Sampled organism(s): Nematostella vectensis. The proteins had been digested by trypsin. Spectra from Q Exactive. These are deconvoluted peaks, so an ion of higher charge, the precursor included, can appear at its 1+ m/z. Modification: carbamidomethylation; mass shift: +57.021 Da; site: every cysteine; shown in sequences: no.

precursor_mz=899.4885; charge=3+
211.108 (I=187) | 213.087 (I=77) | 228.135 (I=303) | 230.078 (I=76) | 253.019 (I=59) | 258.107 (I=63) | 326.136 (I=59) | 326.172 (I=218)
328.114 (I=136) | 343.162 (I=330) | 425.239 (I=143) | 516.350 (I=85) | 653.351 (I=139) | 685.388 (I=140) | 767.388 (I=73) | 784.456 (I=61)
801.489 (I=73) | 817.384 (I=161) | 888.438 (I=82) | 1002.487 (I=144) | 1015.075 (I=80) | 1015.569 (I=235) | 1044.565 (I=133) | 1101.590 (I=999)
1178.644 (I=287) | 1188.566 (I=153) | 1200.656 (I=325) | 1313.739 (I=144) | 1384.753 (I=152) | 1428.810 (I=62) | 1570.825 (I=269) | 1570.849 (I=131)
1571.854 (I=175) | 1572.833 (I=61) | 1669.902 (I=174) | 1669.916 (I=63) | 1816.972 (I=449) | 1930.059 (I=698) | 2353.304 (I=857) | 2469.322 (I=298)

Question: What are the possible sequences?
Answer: LNDPDLVLFVGEALVGNEAVDQLKK
Reliability: 0.99

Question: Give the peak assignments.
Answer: 1101.590 y(10), 1930.059 y(18), 1816.972 y(17), 343.162 b(3), 1200.656 y(11), 228.135 b(2), 2469.322 y(23), 326.172 PDL internal, 211.108 b(2)-NH3, 1571.854 y(15) isotope, 1313.739 y(12), 425.239 PDLV internal, 685.388 PDLVLF internal, 328.114 DPD internal, 1044.565 y(9), 1570.849 y(15), 516.350 y(4), 1015.075 y(19)(2+), 213.087 DP internal, 230.078 ND internal, 801.489 y(7), 767.388 b(7), 258.107 GEA internal, 1669.916 y(16), 784.456 y(7)-NH3, 326.136 b(3)-NH3